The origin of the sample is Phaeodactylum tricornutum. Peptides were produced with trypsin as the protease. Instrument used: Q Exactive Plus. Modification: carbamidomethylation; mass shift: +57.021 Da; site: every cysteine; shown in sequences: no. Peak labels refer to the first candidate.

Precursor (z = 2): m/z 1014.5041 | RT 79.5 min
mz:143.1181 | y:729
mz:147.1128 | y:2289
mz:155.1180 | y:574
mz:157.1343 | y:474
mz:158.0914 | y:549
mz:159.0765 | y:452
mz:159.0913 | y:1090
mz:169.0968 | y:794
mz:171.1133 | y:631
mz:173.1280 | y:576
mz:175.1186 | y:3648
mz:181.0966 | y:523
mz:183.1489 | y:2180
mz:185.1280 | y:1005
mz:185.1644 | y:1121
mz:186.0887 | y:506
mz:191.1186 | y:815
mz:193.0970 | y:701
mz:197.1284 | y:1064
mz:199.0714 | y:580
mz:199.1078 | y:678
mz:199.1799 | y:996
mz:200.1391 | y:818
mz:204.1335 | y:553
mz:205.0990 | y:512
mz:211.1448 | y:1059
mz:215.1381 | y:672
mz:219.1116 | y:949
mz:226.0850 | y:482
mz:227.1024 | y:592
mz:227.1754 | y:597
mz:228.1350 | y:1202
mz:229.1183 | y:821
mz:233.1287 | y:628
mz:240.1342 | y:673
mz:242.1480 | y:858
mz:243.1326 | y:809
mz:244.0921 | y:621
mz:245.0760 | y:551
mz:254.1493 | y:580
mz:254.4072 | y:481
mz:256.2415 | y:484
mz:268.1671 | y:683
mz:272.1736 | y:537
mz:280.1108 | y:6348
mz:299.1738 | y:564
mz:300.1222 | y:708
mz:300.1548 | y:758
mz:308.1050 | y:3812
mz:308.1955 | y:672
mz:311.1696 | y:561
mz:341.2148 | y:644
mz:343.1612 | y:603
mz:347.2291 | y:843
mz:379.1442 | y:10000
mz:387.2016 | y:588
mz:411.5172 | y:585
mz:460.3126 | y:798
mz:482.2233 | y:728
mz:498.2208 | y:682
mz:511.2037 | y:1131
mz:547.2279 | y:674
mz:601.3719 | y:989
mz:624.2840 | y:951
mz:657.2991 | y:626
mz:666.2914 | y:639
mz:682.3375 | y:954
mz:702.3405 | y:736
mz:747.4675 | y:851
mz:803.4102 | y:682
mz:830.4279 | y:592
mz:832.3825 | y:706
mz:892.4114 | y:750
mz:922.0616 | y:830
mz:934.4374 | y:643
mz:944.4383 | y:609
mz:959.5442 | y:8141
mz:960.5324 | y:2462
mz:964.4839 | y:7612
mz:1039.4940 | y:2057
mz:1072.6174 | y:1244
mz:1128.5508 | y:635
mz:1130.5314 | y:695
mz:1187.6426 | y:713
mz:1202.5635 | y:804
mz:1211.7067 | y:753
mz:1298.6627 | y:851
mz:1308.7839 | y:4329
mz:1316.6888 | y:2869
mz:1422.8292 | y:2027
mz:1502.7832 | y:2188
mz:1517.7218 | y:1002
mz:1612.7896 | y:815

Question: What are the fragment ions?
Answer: 147.1128 [y1], 280.1108 [a2], 308.1050 [b2], 347.2291 [y3], 379.1442 [b3], 460.3126 [y4], 747.4675 [y7], 959.5442 [y9], 1072.6174 [y10], 1187.6426 [y11], 1298.6627 [y12-H2O], 1316.6888 [y12], 1502.7832 [y14]

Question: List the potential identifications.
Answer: CFAFSVEDIPDSSILSLK
Estimated confidence: confident

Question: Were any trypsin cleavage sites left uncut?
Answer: The peptide contains none.

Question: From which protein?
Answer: Cyclic nucleotide-binding domain-containing protein (PTTT1_LOCUS32015, A0A8J9SQF1), residues 380 to 397.

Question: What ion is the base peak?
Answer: Peak at m/z 379.1442, assigned b3: the first 3 residues (CFA), charge 1+.

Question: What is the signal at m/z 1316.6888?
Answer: m/z 1316.6888 is labelled y12, which refers to the last 12 residues (EDIPDSSILSLK), charge 1+.